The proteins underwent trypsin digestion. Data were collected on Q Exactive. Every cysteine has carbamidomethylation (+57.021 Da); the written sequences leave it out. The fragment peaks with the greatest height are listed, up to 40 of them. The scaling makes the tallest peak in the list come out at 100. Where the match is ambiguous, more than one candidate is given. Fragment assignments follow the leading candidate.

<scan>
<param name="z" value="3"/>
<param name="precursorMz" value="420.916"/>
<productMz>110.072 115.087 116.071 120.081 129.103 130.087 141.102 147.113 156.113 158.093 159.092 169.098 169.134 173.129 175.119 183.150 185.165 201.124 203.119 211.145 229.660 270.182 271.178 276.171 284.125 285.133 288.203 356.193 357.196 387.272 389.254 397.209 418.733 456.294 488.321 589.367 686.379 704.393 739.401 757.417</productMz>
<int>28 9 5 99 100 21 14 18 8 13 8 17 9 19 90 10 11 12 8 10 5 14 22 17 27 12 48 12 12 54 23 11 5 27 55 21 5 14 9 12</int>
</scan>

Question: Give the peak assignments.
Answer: y1 +R at 175.119 | y2 +L at 288.203 | y3 +V at 387.272 | y4 +T at 488.321 | y5 +T at 589.367 | y6 +D at 704.393 | b2 +FK at 276.171 | b3 +L at 389.254 | y1-17 at 158.093 | y2-17 at 271.178 | y6-18 at 686.379 | y7-18 at 757.417 | internal-PA-28 at 141.102 | internal-PA at 169.098 | internal-TV-28 at 173.129 | internal-LP-28 at 183.150 | internal-TV at 201.124 | internal-LP at 211.145 | internal-PAD at 284.125 | internal-LPAD at 397.209 | imm(F) at 120.081

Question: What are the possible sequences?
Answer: FKLPADTTVLR, 98%

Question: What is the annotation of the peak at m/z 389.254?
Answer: The m/z 389.254 peak is b3, meaning the first 3 residues (FKL), charge 1+.